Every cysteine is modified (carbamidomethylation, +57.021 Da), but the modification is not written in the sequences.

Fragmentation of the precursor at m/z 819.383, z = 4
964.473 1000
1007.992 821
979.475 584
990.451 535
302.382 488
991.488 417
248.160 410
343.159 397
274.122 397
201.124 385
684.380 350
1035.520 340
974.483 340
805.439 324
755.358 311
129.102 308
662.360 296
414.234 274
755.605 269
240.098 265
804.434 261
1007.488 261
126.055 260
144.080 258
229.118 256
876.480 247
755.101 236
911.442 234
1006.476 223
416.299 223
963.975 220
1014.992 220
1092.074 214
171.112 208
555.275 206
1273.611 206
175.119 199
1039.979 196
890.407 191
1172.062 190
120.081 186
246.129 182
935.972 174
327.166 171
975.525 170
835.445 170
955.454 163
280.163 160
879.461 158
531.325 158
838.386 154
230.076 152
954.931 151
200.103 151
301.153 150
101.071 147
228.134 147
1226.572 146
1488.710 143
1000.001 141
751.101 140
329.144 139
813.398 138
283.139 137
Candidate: [+42.0106]-TNPPGQSVSANTVAESHEGEFGCTLMDLRK
Estimated probability: 90%
Mods: acetylation on the N-terminus
Elemental formula: C136H216N40O50S2
Cleavages seen: 10 of 29
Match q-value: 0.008
Order not shown by the fragments: T1-N2, P3-V8, S9-T12, S16-C23, T24-L25, L28-K30
Annotation:
imm(Q): 101.071
imm(F): 120.081
y(1)-H2O+: 129.102
b(2)-H2O+: 240.098
internal-PGQ: 283.139
a(3)+: 327.166
y(3)+: 416.299
y(4)+: 531.325
y(5)+: 662.360
y(28)++++: 755.101
y(28)++++ 13C: 755.358
y(28)++++ 13C2: 755.605
y(14)-NH3++: 838.386
y(7)+: 876.480
y(15)++: 890.407
y(16)++: 954.931
y(17)++: 990.451
y(28)+++: 1006.476
y(18)++: 1039.979
y(22)++: 1226.572

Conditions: Species in the dataset: Mus musculus and Rattus norvegicus. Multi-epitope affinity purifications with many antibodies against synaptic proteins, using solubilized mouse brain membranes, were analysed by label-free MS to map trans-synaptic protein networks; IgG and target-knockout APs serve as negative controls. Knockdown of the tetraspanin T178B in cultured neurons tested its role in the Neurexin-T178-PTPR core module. Recorded for this sample: material: brain membrane fraction; treatment: none (input membranes); method: Q Exactive HF-X, HCD top25. Peptides were produced with trypsin as the protease. Frag. method: HCD.